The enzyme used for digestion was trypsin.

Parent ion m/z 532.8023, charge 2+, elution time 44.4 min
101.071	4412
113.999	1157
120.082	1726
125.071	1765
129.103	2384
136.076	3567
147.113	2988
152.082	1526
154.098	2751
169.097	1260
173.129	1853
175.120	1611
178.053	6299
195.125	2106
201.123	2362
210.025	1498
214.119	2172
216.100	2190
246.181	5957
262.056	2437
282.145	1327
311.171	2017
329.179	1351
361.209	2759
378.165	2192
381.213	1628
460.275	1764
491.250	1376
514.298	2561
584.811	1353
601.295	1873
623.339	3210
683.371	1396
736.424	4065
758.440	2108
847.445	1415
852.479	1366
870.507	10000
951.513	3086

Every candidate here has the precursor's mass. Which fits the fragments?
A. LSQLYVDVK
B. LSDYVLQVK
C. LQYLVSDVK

Option A. Per candidate, the matched b and y ions number 9 for A, 4 for B and 4 for C.

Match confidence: confident
Assignments: 101.071 immonium Q; 129.103 y1-H2O; 136.076 immonium Y; 147.113 y1; 173.129 a2; 201.123 b2; 246.181 y2; 311.171 b3-H2O; 329.179 b3; 361.209 y3; 378.165 int YVD; 460.275 y4; 491.250 int LYVD; 623.339 y5; 736.424 y6; 847.445 y7-NH3; 951.513 y8